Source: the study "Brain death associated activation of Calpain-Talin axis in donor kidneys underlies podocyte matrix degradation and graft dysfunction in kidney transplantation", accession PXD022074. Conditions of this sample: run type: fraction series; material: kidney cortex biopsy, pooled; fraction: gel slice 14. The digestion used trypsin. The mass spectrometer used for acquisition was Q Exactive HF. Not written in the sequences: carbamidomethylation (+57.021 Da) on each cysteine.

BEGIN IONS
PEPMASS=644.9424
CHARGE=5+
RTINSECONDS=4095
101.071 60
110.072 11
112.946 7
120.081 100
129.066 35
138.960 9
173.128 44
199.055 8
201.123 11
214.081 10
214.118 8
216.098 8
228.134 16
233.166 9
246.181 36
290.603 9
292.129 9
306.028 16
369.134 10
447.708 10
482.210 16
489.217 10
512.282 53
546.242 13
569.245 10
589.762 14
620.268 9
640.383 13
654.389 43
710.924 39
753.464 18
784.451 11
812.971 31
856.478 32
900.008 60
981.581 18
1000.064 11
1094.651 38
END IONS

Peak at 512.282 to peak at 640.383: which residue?
Observed difference: 128.101. Matching residue: lysine (K). Residue mass: 128.095.

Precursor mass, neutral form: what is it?
That works out to 3219.676 Da: (m/z − 1.00728) × 5.

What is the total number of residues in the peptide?
30 residues in total.

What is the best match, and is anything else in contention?
GASIAHCPNSNLSLSSGFLNVLEVLKHEVK
Estimated confidence: 99%

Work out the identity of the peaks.
120.08 immonium F, 900.01 y16 2+, 101.07 a2, 512.28 y4, 173.13 internal SI-CO, 654.39 y11 2+, 710.92 y12 2+, 1094.65 y9, 246.18 y2, 129.07 b2, 856.48 y15 2+, 812.97 y14 2+, 981.58 y8, 753.46 y6, 228.13 internal NL, 546.24 b11-H2O 2+, 640.38 y5, 201.12 internal SI, 110.07 immonium H, 784.45 y13 2+, 1000.06 y18 2+, 369.13 internal AHC, 489.22 b10-H2O 2+, 292.13 internal SGF, 214.12 internal NV, 216.10 b3